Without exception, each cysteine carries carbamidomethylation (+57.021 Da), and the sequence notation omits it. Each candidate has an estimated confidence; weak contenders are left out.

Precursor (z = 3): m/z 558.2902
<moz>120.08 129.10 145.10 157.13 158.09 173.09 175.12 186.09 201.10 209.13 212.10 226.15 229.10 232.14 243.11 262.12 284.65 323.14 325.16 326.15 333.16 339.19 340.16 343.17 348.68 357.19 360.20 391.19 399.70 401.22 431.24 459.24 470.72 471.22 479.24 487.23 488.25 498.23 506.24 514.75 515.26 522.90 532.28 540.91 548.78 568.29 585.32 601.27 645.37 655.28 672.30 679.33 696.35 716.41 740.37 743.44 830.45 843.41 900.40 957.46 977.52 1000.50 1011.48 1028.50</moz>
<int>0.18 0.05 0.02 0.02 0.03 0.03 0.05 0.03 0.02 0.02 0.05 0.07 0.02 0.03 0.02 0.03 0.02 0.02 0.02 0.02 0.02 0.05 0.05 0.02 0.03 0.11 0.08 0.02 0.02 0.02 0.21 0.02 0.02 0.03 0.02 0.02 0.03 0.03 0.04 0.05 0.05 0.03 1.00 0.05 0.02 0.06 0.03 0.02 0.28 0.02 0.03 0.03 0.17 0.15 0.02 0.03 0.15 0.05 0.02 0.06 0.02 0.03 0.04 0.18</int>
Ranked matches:
#1 KPMPNQFNAITAQGR [0.99]
Formula: C72H117N23O21S
Calculated monoisotopic mass: 1671.8515 Da
Mass error: -1.6 ppm
Order not shown by the fragments: K1-P2, P4-N5
Labelled peaks:
imm(F) 120.08
TA-CO internal 145.10
y1-NH3 158.09
TA internal 173.09
y1 175.12
NA internal 186.09
PM-CO internal 201.10
b2-NH3 209.13
PN internal 212.10
b2 226.15
PM internal 229.10
y2 232.14
NQ internal 243.11
FN internal 262.12
b5 2+ 284.65
FNA internal 333.16
b3-H2O 339.19
PNQ internal 340.16
y3-NH3 343.17
b6 2+ 348.68
b3 357.19
y3 360.20
y4 431.24
b8-NH3 2+ 470.72
b8 2+ 479.24
PNQF internal 487.23
b9-NH3 2+ 506.24
b9 2+ 514.75
y5-NH3 515.26
y5 532.28
b5 568.29
PNQFN internal 601.27
y6 645.37
b6-NH3 679.33
b6 696.35
y7 716.41
y8 830.45
b7 843.41
b8 957.46
y9 977.52
a9 1000.50
b9-NH3 1011.48
b9 1028.50

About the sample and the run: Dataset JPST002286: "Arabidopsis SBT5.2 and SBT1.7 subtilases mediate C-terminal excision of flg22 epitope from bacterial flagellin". Sample details: organism: Arabidopsis thaliana; strain: Columbia; material: native 2D gel piece of submerged culture medium; genotype: wild type; medium: B5 liquid medium with 1% sucrose; extract: in-gel Lys-C/trypsin digest. Cleaved with trypsin. Fragmentation by HCD; spectra measured on Q Exactive.